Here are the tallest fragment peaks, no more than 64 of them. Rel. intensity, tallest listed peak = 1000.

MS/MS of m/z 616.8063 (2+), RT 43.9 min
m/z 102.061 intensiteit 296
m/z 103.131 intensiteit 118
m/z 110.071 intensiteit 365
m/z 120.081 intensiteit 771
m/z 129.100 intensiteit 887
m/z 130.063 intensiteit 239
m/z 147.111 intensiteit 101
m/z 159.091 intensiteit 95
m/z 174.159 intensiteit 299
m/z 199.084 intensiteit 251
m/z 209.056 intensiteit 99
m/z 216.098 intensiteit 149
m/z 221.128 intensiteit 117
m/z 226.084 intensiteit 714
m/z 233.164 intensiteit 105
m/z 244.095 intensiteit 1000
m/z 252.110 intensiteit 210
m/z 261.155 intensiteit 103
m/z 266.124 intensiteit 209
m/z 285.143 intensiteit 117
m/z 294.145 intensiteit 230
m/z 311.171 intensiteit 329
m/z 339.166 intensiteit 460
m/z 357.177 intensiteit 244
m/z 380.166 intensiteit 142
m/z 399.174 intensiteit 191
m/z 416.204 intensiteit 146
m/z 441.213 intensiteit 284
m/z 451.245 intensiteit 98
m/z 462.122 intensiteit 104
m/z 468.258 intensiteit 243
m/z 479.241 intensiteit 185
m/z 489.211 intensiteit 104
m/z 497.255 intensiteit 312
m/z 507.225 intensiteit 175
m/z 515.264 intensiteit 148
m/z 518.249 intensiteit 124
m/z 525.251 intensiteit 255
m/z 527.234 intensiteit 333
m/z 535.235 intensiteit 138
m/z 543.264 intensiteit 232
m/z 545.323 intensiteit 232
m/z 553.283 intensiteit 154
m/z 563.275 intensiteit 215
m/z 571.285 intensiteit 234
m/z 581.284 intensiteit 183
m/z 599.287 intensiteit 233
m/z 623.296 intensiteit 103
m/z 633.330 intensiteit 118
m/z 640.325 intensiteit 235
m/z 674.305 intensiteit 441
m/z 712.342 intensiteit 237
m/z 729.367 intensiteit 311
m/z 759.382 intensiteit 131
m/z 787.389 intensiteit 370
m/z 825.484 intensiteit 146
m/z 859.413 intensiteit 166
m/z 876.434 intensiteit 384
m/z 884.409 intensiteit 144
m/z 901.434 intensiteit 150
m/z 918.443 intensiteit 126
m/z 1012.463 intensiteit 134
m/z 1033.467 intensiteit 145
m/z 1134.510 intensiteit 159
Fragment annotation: 468.258: y4, 729.367: y6, 876.434: y7, 244.095: b2, 357.177: b3, 712.342: y6-NH3, 859.413: y7-NH3, 226.084: b2-H2O, 339.166: b3-H2O, 884.409: b7-H2O, 1012.463: b8-H2O, 507.225: b8-NH3^2+, 563.275: b9-H2O^2+, 216.098: a2, 380.166: int(NHQ), 399.174: int(FNH), 527.234: int(FNHQ), 110.071: H immonium, 120.081: F immonium
First choice: ENLFFNHQLA 0.80; alternatively none of these 0.20

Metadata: Cleaved with trypsin.